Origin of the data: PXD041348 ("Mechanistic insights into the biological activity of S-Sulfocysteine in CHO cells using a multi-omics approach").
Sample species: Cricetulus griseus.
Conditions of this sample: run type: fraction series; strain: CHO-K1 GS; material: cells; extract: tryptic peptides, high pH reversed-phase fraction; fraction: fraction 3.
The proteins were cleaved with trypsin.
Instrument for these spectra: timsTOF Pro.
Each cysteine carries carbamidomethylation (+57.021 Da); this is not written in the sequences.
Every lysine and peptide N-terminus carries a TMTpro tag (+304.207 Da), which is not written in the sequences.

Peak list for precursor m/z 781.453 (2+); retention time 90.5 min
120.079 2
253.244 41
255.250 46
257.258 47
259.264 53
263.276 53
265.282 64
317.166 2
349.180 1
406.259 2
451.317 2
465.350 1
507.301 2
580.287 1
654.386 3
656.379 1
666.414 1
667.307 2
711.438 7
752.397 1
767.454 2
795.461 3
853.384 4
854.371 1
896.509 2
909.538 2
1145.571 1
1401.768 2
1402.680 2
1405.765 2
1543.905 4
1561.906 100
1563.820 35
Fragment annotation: {"F immonium": 120.08, "b1+": 406.26, "y1+": 451.32, "b2+": 507.30, "b3+": 654.39, "y3+": 666.41, "b4+": 767.45, "y4+": 795.46, "b5+": 896.51, "precursor+": 1561.91}
Call: TTFLEQSK (90%)
Theoretical neutral mass: 1560.9009 Da | Explained intensity: 24% | Bonds covered: 6 of 7 | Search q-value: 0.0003 | Order not fixed by the main ion series: Q6-S7